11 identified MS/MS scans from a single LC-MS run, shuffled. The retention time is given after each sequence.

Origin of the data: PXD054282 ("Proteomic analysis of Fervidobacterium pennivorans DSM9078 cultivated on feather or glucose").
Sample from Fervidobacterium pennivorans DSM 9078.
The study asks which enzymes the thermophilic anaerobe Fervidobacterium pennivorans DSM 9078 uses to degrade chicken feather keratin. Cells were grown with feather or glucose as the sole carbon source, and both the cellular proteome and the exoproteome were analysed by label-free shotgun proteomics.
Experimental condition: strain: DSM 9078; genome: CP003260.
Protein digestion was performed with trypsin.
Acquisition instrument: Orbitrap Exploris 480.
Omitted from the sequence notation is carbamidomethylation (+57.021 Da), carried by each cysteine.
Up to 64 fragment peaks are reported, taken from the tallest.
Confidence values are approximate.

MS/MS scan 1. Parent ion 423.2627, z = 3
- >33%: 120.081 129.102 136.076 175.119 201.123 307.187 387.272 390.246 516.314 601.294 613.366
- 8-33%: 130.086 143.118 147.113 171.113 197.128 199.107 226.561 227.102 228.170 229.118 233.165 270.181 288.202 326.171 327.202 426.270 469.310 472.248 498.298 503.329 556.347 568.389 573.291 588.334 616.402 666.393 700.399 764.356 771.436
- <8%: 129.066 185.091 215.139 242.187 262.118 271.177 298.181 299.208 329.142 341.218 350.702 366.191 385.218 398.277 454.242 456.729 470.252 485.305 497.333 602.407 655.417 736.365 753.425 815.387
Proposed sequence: VKVAVASPEVIR
Certainty: secure, 99%
Could also be: none in contention
Ions assigned: 175.119 -> y1, 288.202 -> y2, 387.272 -> y3, 516.314 -> y4, 613.366 -> y5, 307.187 -> y5^2, 700.399 -> y6, 350.702 -> y6^2, 771.436 -> y7, 228.170 -> b2, 398.277 -> b4, 655.417 -> b7, 271.177 -> y2-NH3, 498.298 -> y4-H2O, 298.181 -> y5-H2O^2, 753.425 -> y7-H2O, 270.181 -> int. VAV, 299.208 -> int. KVA, 326.171 -> int. PEV, 341.218 -> int. VAVA
RT (min): 38.3

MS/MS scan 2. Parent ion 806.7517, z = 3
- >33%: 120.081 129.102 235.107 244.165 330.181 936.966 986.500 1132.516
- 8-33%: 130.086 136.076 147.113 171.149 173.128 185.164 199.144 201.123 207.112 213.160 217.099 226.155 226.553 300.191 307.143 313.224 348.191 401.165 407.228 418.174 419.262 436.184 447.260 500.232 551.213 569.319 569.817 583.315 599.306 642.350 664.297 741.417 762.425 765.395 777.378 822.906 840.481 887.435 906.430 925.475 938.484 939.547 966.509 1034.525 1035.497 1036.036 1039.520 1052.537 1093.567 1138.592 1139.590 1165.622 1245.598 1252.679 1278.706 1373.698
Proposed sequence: FSIVVVEDGVKLPEEIIDECK
Certainty: secure, 99%
Could also be: none in contention
Ions assigned: 147.113 -> y1, 307.143 -> y2, 436.184 -> y3, 551.213 -> y4, 664.297 -> y5, 777.378 -> y6, 906.430 -> y7, 1132.516 -> y9, 1245.598 -> y10, 1373.698 -> y11, 765.395 -> y13^2, 822.906 -> y14^2, 887.435 -> y15^2, 936.966 -> y16^2, 986.500 -> y17^2, 1036.036 -> y18^2, 235.107 -> b2, 348.191 -> b3, 447.260 -> b4, 129.102 -> y1-H2O, 130.086 -> y1-NH3, 418.174 -> y3-H2O, 217.099 -> b2-H2O, 330.181 -> b3-H2O, 207.112 -> a2, 419.262 -> a4, 171.149 -> int. VV-CO, 173.128 -> int. SI-CO, 185.164 -> int. IV-CO, 199.144 -> int. VV, 201.123 -> int. SI, 213.160 -> int. IV, 300.191 -> int. SIV, 401.165 -> int. VEDG, 120.081 -> immonium F
Probable second peptide in the scan: KAIKDFFDSILVNYNQLYPK (3+), giving 244.165 -> y2, 313.224 -> b3, 407.228 -> y3, 925.475 -> y7, 1039.520 -> y8, 1052.537 -> b9, 1138.592 -> y9, 1165.622 -> b10, 1278.706 -> b11
RT (min): 96.0

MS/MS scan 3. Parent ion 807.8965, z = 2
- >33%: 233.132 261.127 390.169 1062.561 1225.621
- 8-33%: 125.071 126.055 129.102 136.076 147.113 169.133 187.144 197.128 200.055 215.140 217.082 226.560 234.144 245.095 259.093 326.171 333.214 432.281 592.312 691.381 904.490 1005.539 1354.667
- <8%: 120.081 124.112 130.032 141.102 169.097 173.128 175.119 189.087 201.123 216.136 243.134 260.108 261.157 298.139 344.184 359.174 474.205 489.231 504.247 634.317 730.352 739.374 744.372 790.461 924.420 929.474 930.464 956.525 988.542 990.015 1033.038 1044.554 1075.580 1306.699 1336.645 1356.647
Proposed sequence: M(+15.99)IEYGTNVVCVVSK
Certainty: secure, 99%
Could also be: none in contention
Ions assigned: 147.113 -> y1, 234.144 -> y2, 333.214 -> y3, 432.281 -> y4, 592.312 -> y5, 691.381 -> y6, 904.490 -> y8, 1005.539 -> y9, 1062.561 -> y10, 1225.621 -> y11, 1354.667 -> y12, 261.127 -> b2, 390.169 -> b3, 924.420 -> b8, 129.102 -> y1-H2O, 216.136 -> y2-H2O, 1044.554 -> y10-H2O, 1336.645 -> y12-H2O, 197.128 -> b2-CH4SO, 326.171 -> b3-CH4SO, 489.231 -> b4-CH4SO, 233.132 -> a2, 215.140 -> int. IE-CO, 243.134 -> int. IE, 260.108 -> int. VC, 359.174 -> int. VVC, 136.076 -> immonium Y
RT (min): 59.4

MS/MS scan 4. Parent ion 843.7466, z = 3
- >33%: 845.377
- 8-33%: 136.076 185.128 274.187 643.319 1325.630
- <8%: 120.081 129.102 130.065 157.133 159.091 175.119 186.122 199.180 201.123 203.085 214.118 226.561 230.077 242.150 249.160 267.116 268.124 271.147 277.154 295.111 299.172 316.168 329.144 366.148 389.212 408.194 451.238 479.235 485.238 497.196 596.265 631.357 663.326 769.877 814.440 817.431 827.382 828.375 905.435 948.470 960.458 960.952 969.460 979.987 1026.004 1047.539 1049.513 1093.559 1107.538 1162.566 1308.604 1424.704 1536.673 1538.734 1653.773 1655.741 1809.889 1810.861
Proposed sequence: IAMYLQGVDNVYDVMWNKDVR
Certainty: secure, 99%
Could also be: none in contention
Ions assigned: 175.119 -> y1, 274.187 -> y2, 389.212 -> y3, 631.357 -> y5, 817.431 -> y6, 948.470 -> y7, 1047.539 -> y8, 1162.566 -> y9, 1325.630 -> y10, 663.326 -> y10^2, 1424.704 -> y11, 1538.734 -> y12, 769.877 -> y12^2, 1653.773 -> y13, 827.382 -> y13^2, 905.435 -> y15^2, 969.460 -> y16^2, 1026.004 -> y17^2, 1107.538 -> y18^2, 185.128 -> b2, 316.168 -> b3, 479.235 -> b4, 1308.604 -> y10-NH3, 960.458 -> y16-H2O^2, 960.952 -> y16-NH3^2, 157.133 -> a2, 451.238 -> a4, 186.122 -> int. NV-CO, 203.085 -> int. AM, 214.118 -> int. NV, 230.077 -> int. DN, 242.150 -> int. LQ, 249.160 -> int. YL-CO, 267.116 -> int. MY-CO, 277.154 -> int. YL, 295.111 -> int. MY, 299.172 -> int. LQG, 329.144 -> int. VDN, 366.148 -> int. AMY, 408.194 -> int. MYL, 136.076 -> immonium Y, 159.091 -> immonium W
RT (min): 92.9

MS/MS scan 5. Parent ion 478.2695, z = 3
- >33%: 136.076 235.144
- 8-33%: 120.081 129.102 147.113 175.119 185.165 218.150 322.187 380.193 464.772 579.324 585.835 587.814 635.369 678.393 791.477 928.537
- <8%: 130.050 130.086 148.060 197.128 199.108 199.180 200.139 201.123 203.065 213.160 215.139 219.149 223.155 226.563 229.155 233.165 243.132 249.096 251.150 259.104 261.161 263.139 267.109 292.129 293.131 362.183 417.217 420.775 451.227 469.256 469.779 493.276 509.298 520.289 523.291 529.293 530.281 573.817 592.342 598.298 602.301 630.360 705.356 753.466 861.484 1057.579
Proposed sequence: YVIEHIVKEFR
Certainty: secure, 99%
Could also be: none in contention
Ions assigned: 175.119 -> y1, 322.187 -> y2, 451.227 -> y3, 579.324 -> y4, 678.393 -> y5, 791.477 -> y6, 928.537 -> y7, 464.772 -> y7^2, 1057.579 -> y8, 529.293 -> y8^2, 585.835 -> y9^2, 635.369 -> y10^2, 263.139 -> b2, 520.289 -> y8-H2O^2, 235.144 -> a2, 185.165 -> int. VI-CO, 213.160 -> int. VI, 215.139 -> int. IE-CO, 223.155 -> int. HI-CO, 243.132 -> int. IE, 249.096 -> int. EH-H2O, 251.150 -> int. HI, 267.109 -> int. EH, 362.183 -> int. IEH-H2O, 380.193 -> int. IEH, 493.276 -> int. IEHI, 120.081 -> immonium F, 136.076 -> immonium Y
RT (min): 54.0

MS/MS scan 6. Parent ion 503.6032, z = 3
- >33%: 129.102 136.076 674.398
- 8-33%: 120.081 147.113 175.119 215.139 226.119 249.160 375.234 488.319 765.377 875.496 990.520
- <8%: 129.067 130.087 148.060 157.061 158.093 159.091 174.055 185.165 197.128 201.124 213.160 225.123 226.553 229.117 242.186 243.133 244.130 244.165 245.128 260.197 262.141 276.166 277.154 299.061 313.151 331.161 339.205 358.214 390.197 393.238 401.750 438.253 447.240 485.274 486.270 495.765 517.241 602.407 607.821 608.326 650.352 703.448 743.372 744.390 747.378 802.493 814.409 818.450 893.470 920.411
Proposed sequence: YIEIDGDTVTVKR
Certainty: secure, 99%
Could also be: none in contention
Ions assigned: 175.119 -> y1, 602.407 -> y5, 703.448 -> y6, 875.496 -> y8, 438.253 -> y8^2, 990.520 -> y9, 495.765 -> y9^2, 277.154 -> b2, 158.093 -> y1-NH3, 607.821 -> y11-H2O^2, 608.326 -> y11-NH3^2, 249.160 -> a2, 136.076 -> immonium Y
RT (min): 49.7

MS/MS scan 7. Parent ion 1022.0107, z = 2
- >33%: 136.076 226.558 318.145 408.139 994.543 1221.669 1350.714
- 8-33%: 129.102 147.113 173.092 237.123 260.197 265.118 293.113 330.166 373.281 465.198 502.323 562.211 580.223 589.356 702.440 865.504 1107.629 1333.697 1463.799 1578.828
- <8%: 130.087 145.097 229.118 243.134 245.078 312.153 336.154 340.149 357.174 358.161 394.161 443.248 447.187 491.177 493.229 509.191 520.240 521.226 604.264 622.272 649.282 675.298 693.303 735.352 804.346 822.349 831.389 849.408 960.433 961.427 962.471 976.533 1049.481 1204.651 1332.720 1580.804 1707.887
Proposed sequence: ATYEDLENLEYLSEIIK
Certainty: secure, 99%
Could also be: none in contention
Ions assigned: 147.113 -> y1, 260.197 -> y2, 373.281 -> y3, 502.323 -> y4, 589.356 -> y5, 702.440 -> y6, 865.504 -> y7, 994.543 -> y8, 1107.629 -> y9, 1221.669 -> y10, 1350.714 -> y11, 1463.799 -> y12, 1578.828 -> y13, 173.092 -> b2, 336.154 -> b3, 465.198 -> b4, 580.223 -> b5, 693.303 -> b6, 822.349 -> b7, 1049.481 -> b9, 129.102 -> y1-H2O, 130.087 -> y1-NH3, 976.533 -> y8-H2O, 1204.651 -> y10-NH3, 1333.697 -> y11-NH3, 318.145 -> b3-H2O, 447.187 -> b4-H2O, 562.211 -> b5-H2O, 675.298 -> b6-H2O, 804.346 -> b7-H2O, 145.097 -> a2, 229.118 -> int. DL, 237.123 -> int. TY-CO, 243.134 -> int. LE, 245.078 -> int. ED, 265.118 -> int. TY, 293.113 -> int. YE, 312.153 -> int. LSE-H2O, 330.166 -> int. LSE, 340.149 -> int. EDL-H2O, 357.174 -> int. LEN, 358.161 -> int. EDL, 394.161 -> int. TYE, 408.139 -> int. YED, 443.248 -> int. LSEI, 493.229 -> int. EYLS, 509.191 -> int. TYED, 520.240 -> int. NLEY, 521.226 -> int. YEDL, 136.076 -> immonium Y
RT (min): 99.0

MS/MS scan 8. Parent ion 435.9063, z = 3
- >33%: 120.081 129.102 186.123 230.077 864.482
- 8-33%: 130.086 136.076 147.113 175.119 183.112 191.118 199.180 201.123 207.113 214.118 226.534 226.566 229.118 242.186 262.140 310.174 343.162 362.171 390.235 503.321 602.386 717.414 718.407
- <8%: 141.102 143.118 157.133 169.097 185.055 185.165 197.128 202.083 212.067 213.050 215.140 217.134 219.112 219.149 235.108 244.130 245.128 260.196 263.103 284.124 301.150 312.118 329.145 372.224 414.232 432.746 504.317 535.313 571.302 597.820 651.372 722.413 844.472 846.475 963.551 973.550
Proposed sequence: LDNVFDVLKDK
Certainty: secure, 99%
Could also be: none in contention
Ions assigned: 147.113 -> y1, 262.140 -> y2, 390.235 -> y3, 503.321 -> y4, 602.386 -> y5, 717.414 -> y6, 864.482 -> y7, 432.746 -> y7^2, 963.551 -> y8, 229.118 -> b2, 343.162 -> b3, 129.102 -> y1-H2O, 130.086 -> y1-NH3, 244.130 -> y2-H2O, 372.224 -> y3-H2O, 846.475 -> y7-H2O, 571.302 -> b10-H2O^2, 201.123 -> a2, 186.123 -> int. NV-CO, 202.083 -> int. DN-CO, 214.118 -> int. NV, 230.077 -> int. DN, 235.108 -> int. FD-CO, 242.186 -> int. LK, 263.103 -> int. FD, 329.145 -> int. DNV, 362.171 -> int. VFD, 120.081 -> immonium F
RT (min): 71.6

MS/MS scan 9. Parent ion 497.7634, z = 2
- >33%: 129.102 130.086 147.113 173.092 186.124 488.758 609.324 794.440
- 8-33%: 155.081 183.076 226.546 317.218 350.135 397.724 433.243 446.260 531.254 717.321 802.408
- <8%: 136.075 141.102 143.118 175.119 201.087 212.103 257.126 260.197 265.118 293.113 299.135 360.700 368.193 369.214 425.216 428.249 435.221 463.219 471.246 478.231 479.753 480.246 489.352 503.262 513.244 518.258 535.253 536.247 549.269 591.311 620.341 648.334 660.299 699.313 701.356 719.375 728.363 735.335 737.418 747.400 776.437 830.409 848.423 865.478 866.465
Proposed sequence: EAGKYEGLK
Certainty: secure, 99%
Could also be: none in contention
Ions assigned: 147.113 -> y1, 260.197 -> y2, 317.218 -> y3, 446.260 -> y4, 609.324 -> y5, 737.418 -> y6, 369.214 -> y6^2, 794.440 -> y7, 397.724 -> y7^2, 865.478 -> y8, 433.243 -> y8^2, 201.087 -> b2, 549.269 -> b5, 735.335 -> b7, 848.423 -> b8, 129.102 -> y1-H2O, 130.086 -> y1-NH3, 428.249 -> y4-H2O, 591.311 -> y5-H2O, 360.700 -> y6-NH3^2, 776.437 -> y7-H2O, 183.076 -> b2-H2O, 368.193 -> b4-H2O, 531.254 -> b5-H2O, 660.299 -> b6-H2O, 717.321 -> b7-H2O, 830.409 -> b8-H2O, 173.092 -> a2, 488.758 -> precursor-H2O^2, 186.124 -> int. GK, 265.118 -> int. YE-CO, 293.113 -> int. YE, 350.135 -> int. YEG, 463.219 -> int. YEGL, 478.231 -> int. GKYE, 136.075 -> immonium Y
RT (min): 17.1

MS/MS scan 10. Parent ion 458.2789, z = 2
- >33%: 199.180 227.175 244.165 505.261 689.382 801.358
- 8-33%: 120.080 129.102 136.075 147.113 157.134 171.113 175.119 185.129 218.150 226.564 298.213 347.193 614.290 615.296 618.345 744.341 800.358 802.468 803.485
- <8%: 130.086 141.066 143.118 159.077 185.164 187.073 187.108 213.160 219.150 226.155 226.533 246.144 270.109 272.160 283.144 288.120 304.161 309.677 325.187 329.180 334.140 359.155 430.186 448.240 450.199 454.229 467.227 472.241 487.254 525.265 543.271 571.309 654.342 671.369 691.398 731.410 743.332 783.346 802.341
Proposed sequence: ILAIGTEAK
Certainty: secure, 99%
Could also be: none in contention
Ions assigned: 147.113 -> y1, 218.150 -> y2, 347.193 -> y3, 448.240 -> y4, 505.261 -> y5, 618.345 -> y6, 309.677 -> y6^2, 689.382 -> y7, 802.468 -> y8, 227.175 -> b2, 298.213 -> b3, 129.102 -> y1-H2O, 130.086 -> y1-NH3, 329.180 -> y3-H2O, 487.254 -> y5-H2O, 671.369 -> y7-H2O, 199.180 -> a2, 141.066 -> int. GT-H2O, 157.134 -> int. LA-CO, 159.077 -> int. GT, 185.129 -> int. LA, 270.109 -> int. GTE-H2O, 272.160 -> int. IGT, 288.120 -> int. GTE, 359.155 -> int. GTEA
Probable second peptide in the scan: IGEFYER (2+), giving 171.113 -> b2, 175.119 -> y1, 304.161 -> y2, 467.227 -> y3, 614.290 -> y4, 743.332 -> y5, 800.358 -> y6
RT (min): 38.6

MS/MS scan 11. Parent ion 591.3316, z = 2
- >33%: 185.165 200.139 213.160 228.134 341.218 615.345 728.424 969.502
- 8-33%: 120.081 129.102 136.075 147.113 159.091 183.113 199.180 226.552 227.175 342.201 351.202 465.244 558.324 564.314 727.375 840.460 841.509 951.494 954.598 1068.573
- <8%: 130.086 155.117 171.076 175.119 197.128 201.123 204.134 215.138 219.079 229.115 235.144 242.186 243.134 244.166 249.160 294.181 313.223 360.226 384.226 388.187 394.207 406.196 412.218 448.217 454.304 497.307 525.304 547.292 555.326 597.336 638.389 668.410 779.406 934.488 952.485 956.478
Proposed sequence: LVELYVNGFK
Certainty: secure, 99%
Could also be: none in contention
Ions assigned: 147.113 -> y1, 294.181 -> y2, 351.202 -> y3, 465.244 -> y4, 564.314 -> y5, 727.375 -> y6, 840.460 -> y7, 969.502 -> y8, 1068.573 -> y9, 213.160 -> b2, 342.201 -> b3, 129.102 -> y1-H2O, 130.086 -> y1-NH3, 448.217 -> y4-NH3, 547.292 -> y5-NH3, 412.218 -> y7-NH3^2, 951.494 -> y8-H2O, 185.165 -> a2, 215.138 -> int. EL-CO, 243.134 -> int. EL, 388.187 -> int. ELY-H2O, 406.196 -> int. ELY, 120.081 -> immonium F, 136.075 -> immonium Y
Probable second peptide in the scan: NILLIGPTGVGK (2+), giving 204.134 -> y2, 228.134 -> b2, 341.218 -> b3, 360.226 -> y4, 454.304 -> b4, 558.324 -> y6, 615.345 -> y7, 728.424 -> y8, 841.509 -> y9, 954.598 -> y10
RT (min): 71.2